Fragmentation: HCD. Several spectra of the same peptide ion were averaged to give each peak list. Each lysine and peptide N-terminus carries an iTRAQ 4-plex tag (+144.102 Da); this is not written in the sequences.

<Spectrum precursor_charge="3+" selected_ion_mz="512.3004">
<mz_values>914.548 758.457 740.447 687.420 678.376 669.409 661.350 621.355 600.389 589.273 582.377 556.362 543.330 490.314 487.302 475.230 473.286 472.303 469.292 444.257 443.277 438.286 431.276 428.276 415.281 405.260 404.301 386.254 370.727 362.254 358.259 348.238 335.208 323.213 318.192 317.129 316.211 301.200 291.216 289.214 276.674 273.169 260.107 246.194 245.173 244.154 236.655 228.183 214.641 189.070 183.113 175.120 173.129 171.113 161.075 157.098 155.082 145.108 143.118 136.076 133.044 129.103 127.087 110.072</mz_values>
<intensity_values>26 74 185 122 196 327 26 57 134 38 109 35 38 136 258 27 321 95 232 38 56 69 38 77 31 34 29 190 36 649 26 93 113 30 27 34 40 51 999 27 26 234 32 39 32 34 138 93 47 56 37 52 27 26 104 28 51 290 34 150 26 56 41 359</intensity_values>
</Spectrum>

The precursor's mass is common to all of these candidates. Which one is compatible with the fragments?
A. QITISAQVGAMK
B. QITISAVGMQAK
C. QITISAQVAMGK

Answer: B
Count the b and y ions that match: 7 for A, 12 for B and 8 for C.

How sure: secure
Annotation: y1 +K = 291.216; y2 +A = 362.254; y3 +Q = 490.314; y4 +M = 621.355; y5 +G = 678.376; b1 +Q = 273.169; b2 +I = 386.254; b3 +T = 487.302; b4 +I = 600.389; b5 +S = 687.420; b6 +A = 758.457; b8 +VG = 914.548; y3-H2O = 472.303; y3-NH3 = 473.286; y5-NH3 = 661.350; b3-H2O = 469.292; b4-H2O = 582.377; b5-H2O = 669.409; b6-H2O = 740.447; a1 = 245.173; a2 = 358.259; VG-CO internal = 129.103; AV-CO internal = 143.118; VG internal = 157.098; GM-CO internal = 161.075; AV internal = 171.113; GM internal = 189.070; MQ internal = 260.107; GMQ internal = 317.129; whole tag = 145.108